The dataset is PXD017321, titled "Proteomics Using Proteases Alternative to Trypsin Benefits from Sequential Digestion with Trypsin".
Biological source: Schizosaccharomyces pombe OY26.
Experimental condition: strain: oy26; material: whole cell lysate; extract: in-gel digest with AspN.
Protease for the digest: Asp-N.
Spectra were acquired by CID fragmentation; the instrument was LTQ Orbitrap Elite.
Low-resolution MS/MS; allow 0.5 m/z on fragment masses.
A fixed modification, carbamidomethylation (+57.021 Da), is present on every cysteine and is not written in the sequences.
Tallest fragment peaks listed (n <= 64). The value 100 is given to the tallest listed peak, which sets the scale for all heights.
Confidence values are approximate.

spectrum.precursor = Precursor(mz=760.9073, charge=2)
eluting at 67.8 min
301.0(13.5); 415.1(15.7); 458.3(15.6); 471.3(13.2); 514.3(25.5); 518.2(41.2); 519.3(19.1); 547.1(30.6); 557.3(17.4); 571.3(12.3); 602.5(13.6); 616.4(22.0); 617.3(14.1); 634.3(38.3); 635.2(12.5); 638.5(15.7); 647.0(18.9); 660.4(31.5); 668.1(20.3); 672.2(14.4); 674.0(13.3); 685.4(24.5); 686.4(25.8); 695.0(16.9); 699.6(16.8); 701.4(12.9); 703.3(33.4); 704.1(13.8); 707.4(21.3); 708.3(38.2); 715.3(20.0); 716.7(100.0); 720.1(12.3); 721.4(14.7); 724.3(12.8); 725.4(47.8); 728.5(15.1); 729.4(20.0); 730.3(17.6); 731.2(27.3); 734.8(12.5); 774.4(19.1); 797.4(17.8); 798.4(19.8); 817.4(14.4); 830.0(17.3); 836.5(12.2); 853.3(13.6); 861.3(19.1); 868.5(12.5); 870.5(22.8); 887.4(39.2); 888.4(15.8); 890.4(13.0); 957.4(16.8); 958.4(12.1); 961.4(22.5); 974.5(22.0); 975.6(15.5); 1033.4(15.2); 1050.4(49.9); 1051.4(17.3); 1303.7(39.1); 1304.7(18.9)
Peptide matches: {"DINKYLNINSKQA": "99%"}
Modified residues: none
Monoisotopic mass: 1519.7995 Da
Share of listed intensity explained: 44%
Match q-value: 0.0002
Residues the ladder does not order: N3-K4, N9-K11
Assigned peaks:
301.0(13.5) (?); 415.1(15.7) (?); 458.3(15.6) (?); 471.3(13.2) (b4); 514.3(25.5) (?); 518.2(41.2) (?); 519.3(19.1) (?); 547.1(30.6) (y5); 557.3(17.4) (?); 571.3(12.3) (?); 602.5(13.6) (?); 616.4(22.0) (b5-H2O); 617.3(14.1) (?); 634.3(38.3) (b5); 635.2(12.5) (b5 M+1); 638.5(15.7) (?); 647.0(18.9) (y11²⁺); 660.4(31.5) (y6); 668.1(20.3) (?); 672.2(14.4) (?); 674.0(13.3) (?); 685.4(24.5) (?); 686.4(25.8) (?); 695.0(16.9) (?); 699.6(16.8) (?); 701.4(12.9) (?); 703.3(33.4) (y12²⁺); 704.1(13.8) (?); 707.4(21.3) (?); 708.3(38.2) (?); 715.3(20.0) (?); 716.7(100.0) (b12²⁺); 720.1(12.3) (?); 721.4(14.7) (?); 724.3(12.8) (?); 725.4(47.8) (?); 728.5(15.1) (?); 729.4(20.0) (b6-H2O); 730.3(17.6) (?); 731.2(27.3) (?); 734.8(12.5) (?); 774.4(19.1) (y7); 797.4(17.8) (?); 798.4(19.8) (?); 817.4(14.4) (?); 830.0(17.3) (?); 836.5(12.2) (?); 853.3(13.6) (?); 861.3(19.1) (b7); 868.5(12.5) (?); 870.5(22.8) (?); 887.4(39.2) (y8); 888.4(15.8) (y8 M+1); 890.4(13.0) (?); 957.4(16.8) (b8-NH3); 958.4(12.1) (b8-NH3 M+1); 961.4(22.5) (?); 974.5(22.0) (b8); 975.6(15.5) (b8 M+1); 1033.4(15.2) (?); 1050.4(49.9) (y9); 1051.4(17.3) (y9 M+1); 1303.7(39.1) (b11); 1304.7(18.9) (b11 M+1)